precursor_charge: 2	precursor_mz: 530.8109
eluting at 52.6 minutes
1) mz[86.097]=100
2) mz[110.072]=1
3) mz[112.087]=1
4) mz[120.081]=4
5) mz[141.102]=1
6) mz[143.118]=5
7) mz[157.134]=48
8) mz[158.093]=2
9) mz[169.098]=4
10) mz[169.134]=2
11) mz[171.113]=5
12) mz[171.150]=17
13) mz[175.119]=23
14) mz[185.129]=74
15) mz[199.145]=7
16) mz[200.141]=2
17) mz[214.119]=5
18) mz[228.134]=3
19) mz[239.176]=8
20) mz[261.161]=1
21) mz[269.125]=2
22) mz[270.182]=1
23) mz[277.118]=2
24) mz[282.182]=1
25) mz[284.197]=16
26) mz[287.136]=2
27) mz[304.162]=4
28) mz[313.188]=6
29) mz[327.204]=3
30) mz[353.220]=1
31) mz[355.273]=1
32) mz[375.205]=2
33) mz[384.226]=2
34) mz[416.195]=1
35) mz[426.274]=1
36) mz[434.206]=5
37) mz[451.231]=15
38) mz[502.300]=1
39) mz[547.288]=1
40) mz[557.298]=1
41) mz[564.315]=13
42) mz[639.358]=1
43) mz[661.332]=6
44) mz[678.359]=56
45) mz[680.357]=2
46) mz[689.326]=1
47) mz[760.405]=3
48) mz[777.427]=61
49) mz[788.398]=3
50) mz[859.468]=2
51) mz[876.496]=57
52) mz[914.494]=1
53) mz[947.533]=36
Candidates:
1. IAVVNLFER - 99%
Modified residues: none
Intensity explained: 94%
Bond coverage: 8 of 8
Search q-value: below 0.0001
Peaks accounted for:
1) mz[86.097]=100 <immonium L/I>
2) mz[110.072]=1 <unknown>
3) mz[112.087]=1 <immonium R-NH3>
4) mz[120.081]=4 <immonium F>
5) mz[141.102]=1 <unknown>
6) mz[143.118]=5 <AV-CO internal>
7) mz[157.134]=48 <a(2)>
8) mz[158.093]=2 <y(1)-NH3>
9) mz[169.098]=4 <unknown>
10) mz[169.134]=2 <unknown>
11) mz[171.113]=5 <AV internal>
12) mz[171.150]=17 <VV-CO internal>
13) mz[175.119]=23 <y(1)>
14) mz[185.129]=74 <b(2)>
15) mz[199.145]=7 <VV internal>
16) mz[200.141]=2 <NL-CO internal>
17) mz[214.119]=5 <VN internal>
18) mz[228.134]=3 <NL internal>
19) mz[239.176]=8 <unknown>
20) mz[261.161]=1 <LF internal>
21) mz[269.125]=2 <unknown>
22) mz[270.182]=1 <AVV internal>
23) mz[277.118]=2 <FE internal>
24) mz[282.182]=1 <unknown>
25) mz[284.197]=16 <b(3)>
26) mz[287.136]=2 <y(2)-NH3>
27) mz[304.162]=4 <y(2)>
28) mz[313.188]=6 <VVN internal>
29) mz[327.204]=3 <VNL internal>
30) mz[353.220]=1 <unknown>
31) mz[355.273]=1 <unknown>
32) mz[375.205]=2 <NLF internal>
33) mz[384.226]=2 <AVVN internal>
34) mz[416.195]=1 <unknown>
35) mz[426.274]=1 <VVNL internal>
36) mz[434.206]=5 <y(3)-NH3>
37) mz[451.231]=15 <y(3)>
38) mz[502.300]=1 <unknown>
39) mz[547.288]=1 <y(4)-NH3>
40) mz[557.298]=1 <unknown>
41) mz[564.315]=13 <y(4)>
42) mz[639.358]=1 <unknown>
43) mz[661.332]=6 <y(5)-NH3>
44) mz[678.359]=56 <y(5)>
45) mz[680.357]=2 <unknown>
46) mz[689.326]=1 <unknown>
47) mz[760.405]=3 <y(6)-NH3>
48) mz[777.427]=61 <y(6)>
49) mz[788.398]=3 <unknown>
50) mz[859.468]=2 <y(7)-NH3>
51) mz[876.496]=57 <y(7)>
52) mz[914.494]=1 <unknown>
53) mz[947.533]=36 <y(8)>

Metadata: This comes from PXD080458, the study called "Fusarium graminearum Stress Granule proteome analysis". Derived from Fusarium graminearum. Conditions of this sample: extract: stress granule-enriched fraction. Protein cleavage by trypsin. Instrument: Q Exactive.